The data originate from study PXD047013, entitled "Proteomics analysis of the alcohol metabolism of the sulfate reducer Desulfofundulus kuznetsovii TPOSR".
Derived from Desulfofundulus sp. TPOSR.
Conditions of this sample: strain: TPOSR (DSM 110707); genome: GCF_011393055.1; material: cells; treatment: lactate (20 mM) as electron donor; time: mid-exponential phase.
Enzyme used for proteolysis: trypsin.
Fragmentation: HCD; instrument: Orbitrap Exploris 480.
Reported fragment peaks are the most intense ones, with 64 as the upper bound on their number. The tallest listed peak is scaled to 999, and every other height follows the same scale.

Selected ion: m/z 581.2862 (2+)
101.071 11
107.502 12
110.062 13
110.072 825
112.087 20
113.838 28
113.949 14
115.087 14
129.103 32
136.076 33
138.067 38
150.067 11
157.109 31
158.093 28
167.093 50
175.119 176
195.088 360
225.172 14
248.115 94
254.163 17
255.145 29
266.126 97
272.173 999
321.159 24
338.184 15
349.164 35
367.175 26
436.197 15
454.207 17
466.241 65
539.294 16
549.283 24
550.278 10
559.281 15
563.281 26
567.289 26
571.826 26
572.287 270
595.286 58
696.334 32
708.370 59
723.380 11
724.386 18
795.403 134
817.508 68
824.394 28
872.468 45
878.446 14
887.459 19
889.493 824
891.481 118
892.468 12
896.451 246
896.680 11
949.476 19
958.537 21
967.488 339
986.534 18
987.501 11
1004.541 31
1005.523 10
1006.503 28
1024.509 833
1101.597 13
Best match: HGATSIEQYR
Estimated confidence: 0.99
Formula: C49H76N16O17
Error: +0.4 ppm
Backbone bonds with an ion: 9 of 9
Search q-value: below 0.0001
Precursor neutral mass: 1160.558 Da
Order taken from the database: none
Annotation:
- y1, 175.119
- y2, 338.184
- y3, 466.241
- y4, 595.286
- y5, 708.370
- y6, 795.403
- y7, 896.451
- y8, 967.488
- y9, 1024.509
- b2, 195.088
- b3, 266.126
- b4, 367.175
- b5, 454.207
- b6, 567.289
- b7, 696.334
- b8, 824.394
- y1-18, 157.109
- y1-17, 158.093
- y2-17, 321.159
- y7-18, 878.446
- y8-18, 949.476
- y9-18, 1006.503
- b3-18, 248.115
- b4-18, 349.164
- b5-18, 436.197
- b6-18, 549.283
- a2, 167.093
- a6, 539.294
- precursor-18(2+), 572.287
- Imm-Q, 101.071
- Imm-H, 110.072
- Imm-R-17, 112.087
- Imm-Y, 136.076